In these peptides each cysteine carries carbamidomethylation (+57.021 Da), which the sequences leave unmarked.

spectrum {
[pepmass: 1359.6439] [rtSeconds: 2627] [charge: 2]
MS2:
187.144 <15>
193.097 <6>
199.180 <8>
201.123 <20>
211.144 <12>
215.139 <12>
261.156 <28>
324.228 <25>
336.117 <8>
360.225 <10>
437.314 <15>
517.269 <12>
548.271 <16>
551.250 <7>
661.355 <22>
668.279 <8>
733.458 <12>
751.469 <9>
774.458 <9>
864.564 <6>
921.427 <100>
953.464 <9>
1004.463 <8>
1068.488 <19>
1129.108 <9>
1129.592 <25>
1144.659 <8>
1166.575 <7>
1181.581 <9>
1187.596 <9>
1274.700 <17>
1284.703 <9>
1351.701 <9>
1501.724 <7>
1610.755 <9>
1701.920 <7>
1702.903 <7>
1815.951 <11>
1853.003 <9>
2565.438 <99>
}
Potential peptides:
1. GYDVLLLSDEIDAFVM[+15.9949]PGVNEYDK	60%
Precursor neutral mass: 2717.273 Da
Assignments: 921.427 [y8], 661.355 [b6], 548.271 [b5], 668.279 [y5], 336.117 [b3], 1004.463 [y9-CH4SO], 193.097 [a2]

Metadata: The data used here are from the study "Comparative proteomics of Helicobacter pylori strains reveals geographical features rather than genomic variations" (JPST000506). Conditions of this sample: organism: Helicobacter pylori. The peptides result from digestion with trypsin.